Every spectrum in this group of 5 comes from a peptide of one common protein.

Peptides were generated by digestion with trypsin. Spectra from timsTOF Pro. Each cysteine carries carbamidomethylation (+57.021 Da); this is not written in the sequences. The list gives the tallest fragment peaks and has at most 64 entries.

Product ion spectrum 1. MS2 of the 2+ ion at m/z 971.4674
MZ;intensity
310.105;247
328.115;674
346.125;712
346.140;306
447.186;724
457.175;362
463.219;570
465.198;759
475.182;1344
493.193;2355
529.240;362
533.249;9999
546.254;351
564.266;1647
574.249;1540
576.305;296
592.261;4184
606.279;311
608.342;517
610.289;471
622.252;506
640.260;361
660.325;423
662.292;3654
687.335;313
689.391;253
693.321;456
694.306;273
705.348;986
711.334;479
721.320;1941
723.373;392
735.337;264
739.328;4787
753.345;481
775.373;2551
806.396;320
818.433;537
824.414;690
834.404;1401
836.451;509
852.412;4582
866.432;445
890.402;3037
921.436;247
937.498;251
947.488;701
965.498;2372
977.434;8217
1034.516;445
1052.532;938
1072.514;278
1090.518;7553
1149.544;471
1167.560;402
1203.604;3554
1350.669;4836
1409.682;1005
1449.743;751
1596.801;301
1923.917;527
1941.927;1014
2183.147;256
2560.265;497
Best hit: EDTFVFILSDLEPCTR
Assignment confidence: 99%
Annotated peaks:
533.249 y(4)
662.292 y(5)
775.373 y(6)
890.402 y(7)
977.434 y(8)
1090.518 y(9)
1203.604 y(10)
1350.669 y(11)
1449.743 y(12)
1596.801 y(13)
346.125 b(3)
493.193 b(4)
592.261 b(5)
739.328 b(6)
852.412 b(7)
965.498 b(8)
1052.532 b(9)
1167.560 b(10)
1409.682 b(12)
1072.514 y(9)-H2O
328.115 b(3)-H2O
475.182 b(4)-H2O
574.249 b(5)-H2O
721.320 b(6)-H2O
834.404 b(7)-H2O
947.488 b(8)-H2O
1034.516 b(9)-H2O
1149.544 b(10)-H2O
465.198 a(4)
564.266 a(5)
711.334 a(6)
824.414 a(7)
937.498 a(8)
1941.927 p
463.219 internal-DTFV

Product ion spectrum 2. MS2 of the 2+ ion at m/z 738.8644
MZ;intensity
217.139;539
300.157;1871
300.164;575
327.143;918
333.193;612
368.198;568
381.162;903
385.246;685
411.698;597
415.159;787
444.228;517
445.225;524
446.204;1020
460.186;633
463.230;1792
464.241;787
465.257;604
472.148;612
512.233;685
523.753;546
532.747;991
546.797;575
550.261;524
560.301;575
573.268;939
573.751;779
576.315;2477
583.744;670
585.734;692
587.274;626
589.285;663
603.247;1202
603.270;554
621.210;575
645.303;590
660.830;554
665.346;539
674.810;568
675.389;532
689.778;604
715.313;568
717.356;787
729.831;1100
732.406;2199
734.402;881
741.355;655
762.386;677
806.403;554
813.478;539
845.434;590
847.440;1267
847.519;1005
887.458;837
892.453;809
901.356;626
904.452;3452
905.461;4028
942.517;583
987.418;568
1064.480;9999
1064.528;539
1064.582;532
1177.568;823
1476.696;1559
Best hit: VEALCGDGVLMNAK
Assignment confidence: 99%
Annotated peaks:
463.230 y(4)
576.315 y(5)
675.389 y(6)
732.406 y(7)
847.440 y(8)
904.452 y(9)
1064.480 y(10)
532.747 y(10)^2
1177.568 y(11)
589.285 y(11)^2
300.157 b(3)
573.268 b(5)
445.225 y(4)-H2O
446.204 y(4)-NH3

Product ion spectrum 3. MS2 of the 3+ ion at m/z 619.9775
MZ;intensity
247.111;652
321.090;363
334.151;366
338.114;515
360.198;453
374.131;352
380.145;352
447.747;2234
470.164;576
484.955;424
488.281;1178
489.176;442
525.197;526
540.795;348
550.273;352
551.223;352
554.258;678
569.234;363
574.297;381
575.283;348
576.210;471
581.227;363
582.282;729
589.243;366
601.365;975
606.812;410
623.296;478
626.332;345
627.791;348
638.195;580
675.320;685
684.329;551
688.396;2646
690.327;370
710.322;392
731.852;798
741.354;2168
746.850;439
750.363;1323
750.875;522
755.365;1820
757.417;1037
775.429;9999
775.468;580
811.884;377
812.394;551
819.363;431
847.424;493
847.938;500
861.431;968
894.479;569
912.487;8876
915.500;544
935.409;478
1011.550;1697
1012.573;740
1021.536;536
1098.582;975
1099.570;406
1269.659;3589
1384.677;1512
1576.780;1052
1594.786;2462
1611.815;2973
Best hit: M[+15.9949]VLNDGNSVHSSIEALR
Assignment confidence: 99%
Annotated peaks:
488.281 y(4)
601.365 y(5)
688.396 y(6)
775.429 y(7)
912.487 y(8)
1011.550 y(9)
1098.582 y(10)
606.812 y(11)^2
1269.659 y(12)
1384.677 y(13)
1611.815 y(15)
247.111 b(2)
360.198 b(3)
757.417 y(7)-H2O
894.479 y(8)-H2O
447.747 y(8)-H2O^2
540.795 y(10)-H2O^2
626.332 y(12)-H2O^2
684.329 y(13)-NH3^2
741.354 y(14)-NH3^2
1594.786 y(15)-NH3
847.424 y(16)-NH3^2
374.131 internal-DGNS

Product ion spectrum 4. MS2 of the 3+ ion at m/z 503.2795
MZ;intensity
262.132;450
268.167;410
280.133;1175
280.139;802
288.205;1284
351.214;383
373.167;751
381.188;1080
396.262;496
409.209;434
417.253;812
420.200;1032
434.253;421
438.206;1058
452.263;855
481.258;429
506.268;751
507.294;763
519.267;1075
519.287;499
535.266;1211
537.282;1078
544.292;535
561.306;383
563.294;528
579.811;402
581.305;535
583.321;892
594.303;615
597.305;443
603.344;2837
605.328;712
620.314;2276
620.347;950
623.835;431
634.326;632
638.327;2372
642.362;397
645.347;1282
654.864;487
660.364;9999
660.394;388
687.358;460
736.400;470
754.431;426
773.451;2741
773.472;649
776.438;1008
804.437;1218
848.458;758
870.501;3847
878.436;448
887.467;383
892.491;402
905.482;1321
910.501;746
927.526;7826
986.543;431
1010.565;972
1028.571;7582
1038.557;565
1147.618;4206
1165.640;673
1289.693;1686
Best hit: TVAAHTGPLGVSELR
Assignment confidence: 99%
Annotated peaks:
288.205 y(2)
417.253 y(3)
603.344 y(5)
660.364 y(6)
773.451 y(7)
870.501 y(8)
927.526 y(9)
1028.571 y(10)
1165.640 y(11)
583.321 y(11)^2
581.305 b(6)
638.327 b(7)
848.458 b(9)
905.482 b(10)
642.362 y(6)-H2O
910.501 y(9)-NH3
1010.565 y(10)-H2O
506.268 y(10)-NH3^2
1147.618 y(11)-H2O
1289.693 y(13)-H2O
645.347 y(13)-H2O^2
563.294 b(6)-H2O
620.314 b(7)-H2O
887.467 b(10)-H2O
986.543 b(11)-H2O
537.282 b(12)-H2O^2
268.167 internal-GPL
280.139 internal-AAH
381.188 internal-AAHT

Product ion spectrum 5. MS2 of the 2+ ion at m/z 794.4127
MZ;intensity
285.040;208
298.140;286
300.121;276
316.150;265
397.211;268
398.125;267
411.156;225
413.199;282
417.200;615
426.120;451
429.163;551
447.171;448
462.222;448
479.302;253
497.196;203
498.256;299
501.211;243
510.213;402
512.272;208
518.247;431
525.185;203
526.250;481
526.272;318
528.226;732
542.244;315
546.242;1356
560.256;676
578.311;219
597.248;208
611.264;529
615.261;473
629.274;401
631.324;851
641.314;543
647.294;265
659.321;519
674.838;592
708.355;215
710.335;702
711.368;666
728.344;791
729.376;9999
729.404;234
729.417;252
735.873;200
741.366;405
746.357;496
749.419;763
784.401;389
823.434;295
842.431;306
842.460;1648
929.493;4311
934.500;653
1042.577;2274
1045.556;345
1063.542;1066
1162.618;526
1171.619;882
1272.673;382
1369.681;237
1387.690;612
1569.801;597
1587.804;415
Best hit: VTDTELSLPGLEEGK
Assignment confidence: 99%
Annotated peaks:
462.222 y(4)
729.376 y(7)
842.460 y(8)
929.493 y(9)
1042.577 y(10)
1171.619 y(11)
1272.673 y(12)
1387.690 y(13)
316.150 b(3)
417.200 b(4)
546.242 b(5)
659.321 b(6)
746.357 b(7)
711.368 y(7)-H2O
1369.681 y(13)-H2O
735.873 y(14)-H2O^2
298.140 b(3)-H2O
528.226 b(5)-H2O
641.314 b(6)-H2O
728.344 b(7)-H2O
518.247 a(5)
1587.804 p
397.211 internal-PGLE
447.171 internal-TDTE
526.250 internal-PGLEE

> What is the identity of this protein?
Uncharacterized LOC116054692 (LOC116054692, A0A8C9Y2M6, Sander lucioperca).

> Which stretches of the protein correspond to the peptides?
EDTFVFILSDLEPCTR (298-313), MVLNDGNSVHSSIEALR (333-349), VEALCGDGVLMNAK (405-418), TVAAHTGPLGVSELR (419-433), VTDTELSLPGLEEGK (472-486).

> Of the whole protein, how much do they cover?
Coverage: 77 of 1031 residues, 7%.